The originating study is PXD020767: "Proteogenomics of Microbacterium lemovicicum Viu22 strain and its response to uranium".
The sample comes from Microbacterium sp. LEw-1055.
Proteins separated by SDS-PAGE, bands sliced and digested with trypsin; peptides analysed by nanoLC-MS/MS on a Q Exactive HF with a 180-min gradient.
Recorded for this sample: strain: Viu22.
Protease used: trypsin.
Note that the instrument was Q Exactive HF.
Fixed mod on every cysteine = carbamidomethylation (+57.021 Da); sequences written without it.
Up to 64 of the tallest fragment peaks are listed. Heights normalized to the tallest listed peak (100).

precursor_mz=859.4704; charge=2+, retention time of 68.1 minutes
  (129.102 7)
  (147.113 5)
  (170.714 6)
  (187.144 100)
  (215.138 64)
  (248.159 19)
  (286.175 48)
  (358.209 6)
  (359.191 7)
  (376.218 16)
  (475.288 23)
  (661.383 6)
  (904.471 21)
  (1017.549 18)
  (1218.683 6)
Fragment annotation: 147.11 [y1 +K]; 248.16 [y2 +T]; 376.22 [y3 +Q]; 475.29 [y4 +V]; 661.38 [y6 +SV]; 904.47 [y8 +DQ]; 1017.55 [y9 +L]; 215.14 [b2 +TL]; 286.18 [b3 +A]; 129.10 [y1-18]; 358.21 [y3-18]; 359.19 [y3-17]; 187.14 [a2]
Candidates, best first:
1. TLAAGSSILDQSVVQTK | confident
Modified residues: none
Molecular formula: C73H128N20O27
Monoisotopic mass: 1716.9258 Da
Precursor error: +0.3 ppm
Intensity explained: 97%
Residues whose order the peaks leave open: T1-L2, A4-I8, D10-Q11, S12-V13